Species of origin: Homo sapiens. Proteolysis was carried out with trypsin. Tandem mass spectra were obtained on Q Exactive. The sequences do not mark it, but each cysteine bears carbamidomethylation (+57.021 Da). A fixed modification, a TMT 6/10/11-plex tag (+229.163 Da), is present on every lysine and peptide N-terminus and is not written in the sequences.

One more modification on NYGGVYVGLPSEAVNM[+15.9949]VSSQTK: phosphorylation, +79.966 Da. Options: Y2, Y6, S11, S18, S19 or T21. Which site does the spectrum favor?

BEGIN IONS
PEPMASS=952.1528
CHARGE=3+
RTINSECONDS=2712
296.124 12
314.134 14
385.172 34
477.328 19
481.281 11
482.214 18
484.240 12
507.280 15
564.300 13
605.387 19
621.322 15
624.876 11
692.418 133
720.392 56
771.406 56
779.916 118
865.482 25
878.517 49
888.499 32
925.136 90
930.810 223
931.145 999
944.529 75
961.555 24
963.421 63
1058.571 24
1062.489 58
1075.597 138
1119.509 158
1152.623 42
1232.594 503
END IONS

The modification is assigned to Y6: NYGGVY[+79.9663]VGLPSEAVNM[+15.9949]VSSQTK. Judged by b2 at 507.280, b4 at 621.322 and b5 at 720.392, the fit is to Y6 and not to Y2. Take b6 at 963.421, b8 at 1119.509 and b9 at 1232.594: this evidence fits Y6 and not S11. Modification at Y6 explains b6 at 963.421, b8 at 1119.509 and b9 at 1232.594; modification at S18 does not.

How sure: highly likely
Peaks accounted for: 1232.594 -> b9 | 930.810 -> parent-CH4SO+++ | 1119.509 -> b8 | 1075.597 -> y8-CH4SO | 692.418 -> y4 | 963.421 -> b6 | 1062.489 -> b7 | 720.392 -> b5 | 878.517 -> y6 | 385.172 -> internal PSEA | 961.555 -> y7-CH4SO | 605.387 -> y3 | 477.328 -> y2 | 507.280 -> b2 | 621.322 -> b4 | 314.134 -> internal PSE | 564.300 -> b3 | 484.240 -> internal PSEAV | 296.124 -> internal PSE-H2O